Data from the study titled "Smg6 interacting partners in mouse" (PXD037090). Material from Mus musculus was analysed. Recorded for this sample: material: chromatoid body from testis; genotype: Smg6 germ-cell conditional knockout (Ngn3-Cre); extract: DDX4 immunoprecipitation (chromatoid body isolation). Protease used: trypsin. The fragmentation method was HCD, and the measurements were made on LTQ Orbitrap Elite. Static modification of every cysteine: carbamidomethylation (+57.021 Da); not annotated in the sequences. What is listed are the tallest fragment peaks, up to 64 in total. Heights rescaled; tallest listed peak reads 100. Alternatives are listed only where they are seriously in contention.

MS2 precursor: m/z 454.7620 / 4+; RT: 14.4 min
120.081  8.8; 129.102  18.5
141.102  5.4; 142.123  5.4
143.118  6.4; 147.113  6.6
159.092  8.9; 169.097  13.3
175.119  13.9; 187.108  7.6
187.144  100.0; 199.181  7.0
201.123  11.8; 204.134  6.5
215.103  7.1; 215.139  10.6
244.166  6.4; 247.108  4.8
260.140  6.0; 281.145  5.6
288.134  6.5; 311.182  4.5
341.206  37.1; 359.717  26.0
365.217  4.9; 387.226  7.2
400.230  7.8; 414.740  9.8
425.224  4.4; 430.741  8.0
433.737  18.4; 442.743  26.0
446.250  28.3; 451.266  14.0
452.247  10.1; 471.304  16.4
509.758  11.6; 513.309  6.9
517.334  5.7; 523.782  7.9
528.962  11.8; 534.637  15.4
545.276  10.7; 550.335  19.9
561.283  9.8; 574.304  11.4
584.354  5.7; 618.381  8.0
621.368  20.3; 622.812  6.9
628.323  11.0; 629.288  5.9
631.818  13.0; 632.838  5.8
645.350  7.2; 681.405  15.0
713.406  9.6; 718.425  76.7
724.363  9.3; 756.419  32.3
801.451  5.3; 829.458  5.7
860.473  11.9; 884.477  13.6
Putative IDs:
1) TIGSVRPMKQPAVYIR	fairly high, 90%
Chemical formula: C81H138N24O21S; Calculated mass: 1815.0189 Da; Protein match: Beta/gamma crystallin domain-containing protein 3 (Crybg3, Q80W49); Location: 861-876; Taxon: Mus musculus; Measured neutral mass: 1815.019 Da; Order not shown by the fragments: T1-I2, G3-Q10, Y14-I15
Peak annotations:
* 141.102 = int(PA-CO)
* 169.097 = int(PA)
* 175.119 = y1
* 187.108 = int(SV)
* 187.144 = a2
* 215.139 = b2
* 244.166 = a3
* 359.717 = y6++
* 400.230 = int(GSVR)
* 451.266 = y3
* 534.637 = y14+++
* 550.335 = y4
* 621.368 = y5
* 718.425 = y6
* 801.451 = y14++
* 829.458 = y7-NH3